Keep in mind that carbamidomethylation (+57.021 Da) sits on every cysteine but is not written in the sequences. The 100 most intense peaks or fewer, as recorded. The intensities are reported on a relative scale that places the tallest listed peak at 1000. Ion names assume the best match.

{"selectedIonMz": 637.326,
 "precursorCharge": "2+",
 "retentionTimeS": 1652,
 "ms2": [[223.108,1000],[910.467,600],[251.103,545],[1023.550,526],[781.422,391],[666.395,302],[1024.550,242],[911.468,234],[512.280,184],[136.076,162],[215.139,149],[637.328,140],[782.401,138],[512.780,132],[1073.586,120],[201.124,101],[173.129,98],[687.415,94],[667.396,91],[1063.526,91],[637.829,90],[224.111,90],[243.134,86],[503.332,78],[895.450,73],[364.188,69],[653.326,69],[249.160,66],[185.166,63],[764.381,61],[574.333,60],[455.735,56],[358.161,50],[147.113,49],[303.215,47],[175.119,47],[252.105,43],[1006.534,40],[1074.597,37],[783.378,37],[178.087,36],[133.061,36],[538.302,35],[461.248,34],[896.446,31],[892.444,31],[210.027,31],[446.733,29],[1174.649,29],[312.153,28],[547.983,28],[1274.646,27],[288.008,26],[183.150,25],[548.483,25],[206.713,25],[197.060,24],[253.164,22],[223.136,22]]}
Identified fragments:
- imm Y, 136.076
- y_1, 147.113
- internal-SL-CO, 173.129
- internal-SL, 201.124
- internal-LE-CO, 215.139
- a_2, 223.108
- a_2 isotope, 224.111
- internal-LE, 243.134
- b_2, 251.103
- b_2 isotope, 252.105
- y_2, 303.215
- internal-LED, 358.161
- b_3, 364.188
- y_7-H2O++, 446.733
- y_7++, 455.735
- y_4, 503.332
- y_8++, 512.280
- y_8++ isotope, 512.780
- p++, 637.328
- p++ isotope, 637.829
- y_5, 666.395
- y_5 isotope, 667.396
- y_6, 781.422
- y_7, 910.467
- y_7 isotope, 911.468
- y_8, 1023.550
- y_8 isotope, 1024.550
Best match: SYLEDYSLRK
Chance of being right: 99%
Mods: none | Monoisotopic mass: 1272.6350 Da | Explained intensity: 79% | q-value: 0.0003 | Observed mass: 1272.637 Da

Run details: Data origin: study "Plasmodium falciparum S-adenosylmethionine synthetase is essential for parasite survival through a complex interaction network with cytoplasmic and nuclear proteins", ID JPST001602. Experimental condition: organism: Plasmodium falciparum; strain: NF54; extract: streptavidin pull-down of biotinylated proteins; method: nanoLC-MS/MS Orbitrap Exploris 480 DDA positive mode. The peptides result from digestion with trypsin. The peptide ions were fragmented by HCD.